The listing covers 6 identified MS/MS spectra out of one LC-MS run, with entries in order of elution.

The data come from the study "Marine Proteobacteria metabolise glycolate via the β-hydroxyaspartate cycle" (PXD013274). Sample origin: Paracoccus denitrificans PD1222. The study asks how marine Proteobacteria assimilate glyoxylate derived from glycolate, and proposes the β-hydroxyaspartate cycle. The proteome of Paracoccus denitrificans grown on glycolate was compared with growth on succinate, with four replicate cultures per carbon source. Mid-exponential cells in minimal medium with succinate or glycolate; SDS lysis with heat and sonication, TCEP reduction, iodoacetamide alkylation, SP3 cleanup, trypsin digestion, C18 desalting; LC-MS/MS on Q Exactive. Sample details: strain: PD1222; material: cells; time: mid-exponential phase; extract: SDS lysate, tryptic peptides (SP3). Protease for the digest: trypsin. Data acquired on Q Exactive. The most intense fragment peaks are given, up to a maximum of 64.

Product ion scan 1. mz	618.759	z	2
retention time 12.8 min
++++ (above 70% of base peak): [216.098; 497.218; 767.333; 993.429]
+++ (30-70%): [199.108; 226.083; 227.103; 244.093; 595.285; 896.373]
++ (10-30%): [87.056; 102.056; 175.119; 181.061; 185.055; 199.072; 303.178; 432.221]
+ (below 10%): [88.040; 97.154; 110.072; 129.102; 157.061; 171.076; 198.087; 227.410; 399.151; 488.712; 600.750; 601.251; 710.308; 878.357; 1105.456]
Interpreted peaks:
87.056	a1
88.040	imm D
102.056	imm E
175.119	y1
199.108	EP-28 internal
216.098	a2
226.083	b2-18
227.103	EP internal
244.093	b2
303.178	y2
399.151	PEGD internal
432.221	y3
497.218	y8(2+)
595.285	y4
710.308	y5
767.333	y6
878.357	y7-18
896.373	y7
993.429	y8
Proposed sequence: NEPEGDYEQR, probability 99%
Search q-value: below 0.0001
Protein: Nitrite/sulfite reductase, hemoprotein beta-component, ferrodoxin domain protein (Pden_0655, A1AZS3)

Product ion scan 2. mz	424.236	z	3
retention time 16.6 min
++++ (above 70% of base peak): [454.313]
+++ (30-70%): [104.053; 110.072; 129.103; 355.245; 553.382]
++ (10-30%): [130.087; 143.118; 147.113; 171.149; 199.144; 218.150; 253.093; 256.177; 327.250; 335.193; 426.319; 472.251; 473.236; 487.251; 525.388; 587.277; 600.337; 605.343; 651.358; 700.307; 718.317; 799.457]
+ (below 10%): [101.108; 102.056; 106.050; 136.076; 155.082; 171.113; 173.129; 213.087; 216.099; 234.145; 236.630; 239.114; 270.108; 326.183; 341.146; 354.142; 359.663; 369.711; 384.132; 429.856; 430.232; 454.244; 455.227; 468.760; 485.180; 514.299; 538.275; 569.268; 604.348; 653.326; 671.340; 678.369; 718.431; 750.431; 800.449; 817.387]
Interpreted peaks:
101.108	imm K
104.053	imm M
110.072	imm H
129.103	y1-18
130.087	y1-17
147.113	y1
171.149	VV-28 internal
199.144	VV internal
234.145	y2
236.630	y4(2+)
239.114	HT internal
253.093	DH internal
256.177	b2
327.250	a3
335.193	y3
354.142	DHT internal
355.245	b3
359.663	y6(2+)
384.132	MDH internal
426.319	a4
454.244	y4-18
454.313	b4
455.227	y4-17
468.760	b8(2+)
472.251	y4
485.180	MDHT internal
525.388	a5
553.382	b5
569.268	y5-18
587.277	y5
700.307	y6-18
718.317	y6
799.457	b7
817.387	y7
Proposed sequence: RVVVVMDHTSK, probability 99%
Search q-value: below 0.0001
Protein: Butyryl-CoA:acetate CoA transferase (Pden_4684, A1BB51)
Probable second peptide in the scan: KSGAEPTLGPDAK (3+, m/z 424.22): y2 218.150, y4 430.232, b5 473.236, y5 487.251, y6 600.337, b7 671.340

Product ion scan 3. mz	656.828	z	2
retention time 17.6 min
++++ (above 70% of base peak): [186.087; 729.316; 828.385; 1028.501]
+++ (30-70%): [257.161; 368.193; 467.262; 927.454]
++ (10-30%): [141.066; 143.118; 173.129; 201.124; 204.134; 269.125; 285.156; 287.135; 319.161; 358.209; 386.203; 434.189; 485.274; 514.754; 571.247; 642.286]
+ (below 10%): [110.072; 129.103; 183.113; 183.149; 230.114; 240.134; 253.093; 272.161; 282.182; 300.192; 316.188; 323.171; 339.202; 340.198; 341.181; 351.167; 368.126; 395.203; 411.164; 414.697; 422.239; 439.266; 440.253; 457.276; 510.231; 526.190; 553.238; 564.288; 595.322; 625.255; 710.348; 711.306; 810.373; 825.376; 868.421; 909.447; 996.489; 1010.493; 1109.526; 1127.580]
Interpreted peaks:
110.072	imm H
129.103	y1-18
173.129	VT-28 internal
183.113	VT-18 internal
186.087	b3
201.124	VT internal
204.134	y2
253.093	HD internal
257.161	a4
272.161	AVT internal
282.182	VTV-18 internal
285.156	b4
300.192	VTV internal
319.161	y3
358.209	a5
368.193	b5-18
386.203	b5
395.203	VSAH internal
411.164	SAHD internal
414.697	y8(2+)
434.189	y4
457.276	a6
467.262	b6-18
485.274	b6
514.754	y10(2+)
553.238	y5-18
564.288	y11(2+)
571.247	y5
625.255	y6-17
642.286	y6
711.306	y7-18
729.316	y7
810.373	y8-18
828.385	y8
909.447	y9-18
927.454	y9
1010.493	y10-18
1028.501	y10
1109.526	b12
1127.580	y11
Proposed sequence: GGAVTVVSAHDDGK, probability 99%
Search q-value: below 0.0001
Protein: Amino acid/amide ABC transporter substrate-binding protein, HAAT family (Pden_3932, A1B904)

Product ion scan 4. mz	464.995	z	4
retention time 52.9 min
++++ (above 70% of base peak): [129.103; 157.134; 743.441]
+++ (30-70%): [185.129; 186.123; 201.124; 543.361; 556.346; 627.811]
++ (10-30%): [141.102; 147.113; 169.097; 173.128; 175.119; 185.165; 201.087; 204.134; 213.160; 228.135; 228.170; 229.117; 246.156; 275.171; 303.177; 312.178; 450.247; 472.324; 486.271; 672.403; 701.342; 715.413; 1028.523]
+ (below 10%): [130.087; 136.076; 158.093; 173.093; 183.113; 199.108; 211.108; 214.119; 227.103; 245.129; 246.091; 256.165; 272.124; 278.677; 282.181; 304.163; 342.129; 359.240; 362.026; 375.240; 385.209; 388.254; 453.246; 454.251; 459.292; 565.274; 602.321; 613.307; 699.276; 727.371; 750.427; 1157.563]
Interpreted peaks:
129.103	y1-18
130.087	y1-17
136.076	imm Y
147.113	y1
186.123	y2-18
201.124	a2
204.134	y2
211.108	b2-18
229.117	b2
256.165	ALA internal
275.171	y3
278.677	y6(2+)
282.181	PAL internal
342.129	PED internal
375.240	VKF internal
388.254	y4
459.292	y5
556.346	y6
627.811	y12(2+)
699.276	PEDYGH internal
701.342	y13(2+)
750.427	y8
1028.523	y10
1157.563	y11
Proposed sequence: VEVKFPEDYGHPALAGK, probability 99%
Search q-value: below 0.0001
Protein: Trigger factor (tig, A1B0F4)

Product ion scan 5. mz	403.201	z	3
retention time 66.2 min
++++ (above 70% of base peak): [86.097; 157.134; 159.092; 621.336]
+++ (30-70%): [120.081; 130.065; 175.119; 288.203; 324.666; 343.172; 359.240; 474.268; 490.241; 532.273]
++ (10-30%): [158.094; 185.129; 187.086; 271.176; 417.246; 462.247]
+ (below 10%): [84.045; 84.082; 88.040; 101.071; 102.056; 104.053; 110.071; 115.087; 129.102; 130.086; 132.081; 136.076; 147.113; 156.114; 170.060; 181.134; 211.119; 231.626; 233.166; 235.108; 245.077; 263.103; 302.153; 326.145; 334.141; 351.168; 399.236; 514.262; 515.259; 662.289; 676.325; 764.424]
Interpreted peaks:
84.045	imm E-18
86.097	imm L/I
88.040	imm D
102.056	imm E
120.081	imm F
158.094	y1-17
159.092	imm W
175.119	y1
211.119	b2-17
235.108	DF-28 internal
245.077	DE internal
263.103	DF internal
271.176	y2-17
288.203	y2
326.145	b3-17
343.172	b3
351.168	y5-17(2+)
399.236	y3-18
417.246	y3
462.247	a4
490.241	b4
514.262	y4-18
532.273	y4
676.325	b5
Proposed sequence: ARDFWDELR, probability 99%
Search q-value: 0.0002
Protein: 2-deoxycytidine 5-triphosphate deaminase (Pden_1865, A1B368)

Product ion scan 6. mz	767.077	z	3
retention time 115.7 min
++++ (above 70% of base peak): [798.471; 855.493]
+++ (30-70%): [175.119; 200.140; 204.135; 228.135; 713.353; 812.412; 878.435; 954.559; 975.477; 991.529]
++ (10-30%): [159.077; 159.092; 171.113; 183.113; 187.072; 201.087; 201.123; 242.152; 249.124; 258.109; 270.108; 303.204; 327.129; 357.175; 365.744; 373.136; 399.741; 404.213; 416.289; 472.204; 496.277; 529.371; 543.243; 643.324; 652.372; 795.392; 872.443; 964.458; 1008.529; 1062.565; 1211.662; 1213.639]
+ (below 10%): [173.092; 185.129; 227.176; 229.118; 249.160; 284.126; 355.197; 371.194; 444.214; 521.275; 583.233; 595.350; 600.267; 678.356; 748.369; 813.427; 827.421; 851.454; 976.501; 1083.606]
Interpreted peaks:
171.113	GI internal
173.092	EA-28 internal
200.140	a2
201.087	EA internal
201.123	LD-28 internal
204.135	y2
227.176	IL internal
228.135	b2
229.118	LD internal
242.152	AGI internal
258.109	EAG internal
270.108	PGD internal
303.204	y3
327.129	GPGD internal
357.175	GAEV internal
371.194	EAGI internal
373.136	DEAG internal
399.741	y8(2+)
416.289	y4
472.204	b4
496.277	PGDIL internal
529.371	y5
543.243	b5
583.233	b6-17
600.267	b6
713.353	b7
795.392	b8-17
798.471	y8
812.412	b8
855.493	y9
954.559	y10
975.477	b9
1083.606	y11
1211.662	y13
Proposed sequence: NLDEAGIVYIGAEVGPGDILVGK, probability 99%
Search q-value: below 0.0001
Protein: DNA-directed RNA polymerase subunit beta (rpoB, A1B015)